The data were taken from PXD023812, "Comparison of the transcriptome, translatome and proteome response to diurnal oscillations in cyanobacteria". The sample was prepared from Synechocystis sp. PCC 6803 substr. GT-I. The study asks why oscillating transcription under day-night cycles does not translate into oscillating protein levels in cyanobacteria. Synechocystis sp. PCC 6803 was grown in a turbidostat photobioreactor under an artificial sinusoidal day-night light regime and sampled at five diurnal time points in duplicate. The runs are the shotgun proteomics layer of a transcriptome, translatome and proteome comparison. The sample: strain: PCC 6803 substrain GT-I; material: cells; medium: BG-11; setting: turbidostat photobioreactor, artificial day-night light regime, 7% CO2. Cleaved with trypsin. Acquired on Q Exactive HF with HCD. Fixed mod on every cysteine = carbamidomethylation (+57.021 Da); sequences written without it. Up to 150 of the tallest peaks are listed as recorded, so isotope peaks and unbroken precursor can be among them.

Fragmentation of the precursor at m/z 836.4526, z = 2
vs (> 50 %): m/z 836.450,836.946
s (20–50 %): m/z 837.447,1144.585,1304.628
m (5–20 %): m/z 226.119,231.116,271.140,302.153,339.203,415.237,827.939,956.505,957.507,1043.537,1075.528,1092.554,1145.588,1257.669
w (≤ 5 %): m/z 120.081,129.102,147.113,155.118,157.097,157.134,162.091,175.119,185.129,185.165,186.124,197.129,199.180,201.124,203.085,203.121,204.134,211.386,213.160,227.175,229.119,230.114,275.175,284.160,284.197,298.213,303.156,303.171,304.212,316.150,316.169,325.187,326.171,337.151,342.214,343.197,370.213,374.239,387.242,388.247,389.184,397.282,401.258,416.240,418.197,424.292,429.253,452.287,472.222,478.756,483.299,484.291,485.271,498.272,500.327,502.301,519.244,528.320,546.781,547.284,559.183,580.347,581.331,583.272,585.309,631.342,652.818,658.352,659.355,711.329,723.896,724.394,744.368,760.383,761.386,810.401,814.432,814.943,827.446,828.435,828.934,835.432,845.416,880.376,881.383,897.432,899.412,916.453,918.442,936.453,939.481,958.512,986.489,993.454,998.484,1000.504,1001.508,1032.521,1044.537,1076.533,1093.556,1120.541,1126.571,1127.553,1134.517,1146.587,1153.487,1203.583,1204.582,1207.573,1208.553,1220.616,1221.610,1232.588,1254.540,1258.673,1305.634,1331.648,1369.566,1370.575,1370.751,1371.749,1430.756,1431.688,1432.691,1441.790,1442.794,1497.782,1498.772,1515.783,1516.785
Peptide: VMALITSPVEEQQVK, 99%
Mass error: -0.4 ppm
Intensity explained: 71%
Bond coverage: 11 of 14
Neutral mass: 1670.891 Da
Order taken from the database: V1-M2, P8-V9, Q13-V14
Peak identities:
* 129.10 = y1-H2O
* 147.11 = y1
* 157.13 = int AL-CO
* 185.13 = int AL
* 197.13 = int PV
* 199.18 = int LI-CO
* 201.12 = int VE-CO
* 203.09 = int MA
* 203.12 = a2
* 227.18 = int LI
* 229.12 = int VE
* 231.12 = b2
* 284.16 = int SPV
* 298.21 = int ALI
* 302.15 = b3
* 303.16 = b3 iso1
* 316.17 = int MAL
* 326.17 = int PVE
* 374.24 = y3
* 387.24 = a4
* 388.25 = a4 iso1
* 415.24 = b4
* 416.24 = b4 iso1
* 429.25 = int MALI
* 478.76 = y8 2+
* 484.29 = y4-H2O
* 485.27 = y4-NH3
* 500.33 = a5
* 502.30 = y4
* 528.32 = b5
* 583.27 = int PVEEQ
* 631.34 = y5
* 711.33 = int PVEEQQ
* 760.38 = y6
* 761.39 = y6 iso1
* 827.45 = precursor-H2O 2+
* 827.94 = precursor-NH3 2+
* 828.44 = precursor-NH3 2+ iso1
* 828.93 = precursor-NH3 2+ iso2
* 836.45 = precursor 2+
* 836.95 = precursor 2+ iso1
* 837.45 = precursor 2+ iso2
* 939.48 = y8-NH3
* 956.51 = y8
* 957.51 = y8 iso1
* 958.51 = y8 iso2
* 1043.54 = y9
* 1044.54 = y9 iso1
* 1126.57 = y10-H2O
* 1127.55 = y10-NH3
* 1144.59 = y10
* 1145.59 = y10 iso1
* 1146.59 = y10 iso2
* 1257.67 = y11
* 1258.67 = y11 iso1
* 1370.75 = y12
* 1371.75 = y12 iso1
* 1441.79 = y13
* 1442.79 = y13 iso1
Another precursor seems to contribute: GVNVPSGFATTAYAYR, charge 2, m/z 837.42; its peaks: b2 157.10, y1 175.12, b3 271.14, y6 744.37, y7 845.42, y8 916.45, y10 1120.54, y11 1207.57, y12 1304.63